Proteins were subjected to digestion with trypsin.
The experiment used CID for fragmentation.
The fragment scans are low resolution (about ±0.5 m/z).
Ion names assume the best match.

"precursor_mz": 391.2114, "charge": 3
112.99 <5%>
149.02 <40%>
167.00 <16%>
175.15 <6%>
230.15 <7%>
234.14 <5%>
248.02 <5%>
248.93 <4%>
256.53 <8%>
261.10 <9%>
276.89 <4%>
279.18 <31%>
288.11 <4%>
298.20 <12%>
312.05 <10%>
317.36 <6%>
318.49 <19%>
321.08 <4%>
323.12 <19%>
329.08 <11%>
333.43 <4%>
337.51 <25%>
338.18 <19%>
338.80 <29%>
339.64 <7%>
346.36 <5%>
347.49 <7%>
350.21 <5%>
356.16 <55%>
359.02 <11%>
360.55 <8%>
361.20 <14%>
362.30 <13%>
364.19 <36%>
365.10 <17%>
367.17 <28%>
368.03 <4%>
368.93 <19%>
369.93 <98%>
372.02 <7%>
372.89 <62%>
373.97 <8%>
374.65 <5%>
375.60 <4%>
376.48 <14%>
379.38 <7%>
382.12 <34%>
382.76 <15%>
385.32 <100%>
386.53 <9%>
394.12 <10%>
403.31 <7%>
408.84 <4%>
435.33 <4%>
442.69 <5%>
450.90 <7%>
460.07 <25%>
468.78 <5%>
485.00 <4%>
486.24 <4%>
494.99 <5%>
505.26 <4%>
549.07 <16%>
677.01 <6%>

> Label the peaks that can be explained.
* 175.15 = y1 +R
* 288.11 = y2 +L
* 435.33 = y3 +M(ox)
* 403.31 = y6++ +QQN
* 367.17 = b1 +(tmt)-H
* 442.69 = b5++
* 385.32 = p-H2O+++
* 368.03 = b1 isotope

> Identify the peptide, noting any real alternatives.
(tmt)-HQQNM(ox)LR
How sure: 0.98

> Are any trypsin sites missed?
None.

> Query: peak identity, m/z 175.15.
The ion y1 gives the peak at m/z 175.15; it corresponds to the last residue (R), charge 1+.

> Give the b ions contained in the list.
b1 and b5.

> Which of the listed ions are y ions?
y1, y2, y3 and y6.